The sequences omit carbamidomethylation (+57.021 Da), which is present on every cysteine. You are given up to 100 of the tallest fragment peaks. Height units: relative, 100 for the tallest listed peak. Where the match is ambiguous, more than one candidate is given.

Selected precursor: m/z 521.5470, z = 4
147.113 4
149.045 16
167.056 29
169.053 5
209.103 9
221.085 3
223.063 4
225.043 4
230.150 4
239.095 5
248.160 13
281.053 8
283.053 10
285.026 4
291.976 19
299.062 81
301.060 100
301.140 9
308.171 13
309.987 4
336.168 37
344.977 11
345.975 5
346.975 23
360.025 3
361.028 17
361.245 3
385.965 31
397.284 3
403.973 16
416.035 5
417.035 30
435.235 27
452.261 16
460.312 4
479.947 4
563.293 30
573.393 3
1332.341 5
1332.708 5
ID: [Formyl]-VAHVQVGNNLEHALLVLTK - 40%
Peak annotations: 147.113 = y1 | 248.160 = y2 | 361.245 = y3 | 460.312 = y4 | 573.393 = y5 | 336.168 = b3 | 435.235 = b4 | 563.293 = b5 | 230.150 = y2-H2O | 308.171 = a3 | 397.284 = internal-ALLV

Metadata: The sample derives from Bacillus subtilis subsp. subtilis str. 168. The sample: strain: 168; material: affinity pull-down eluate; extract: SDS-PAGE gel band, in-gel trypsin digest. For digestion, trypsin was used. Tandem mass spectra were obtained by HCD.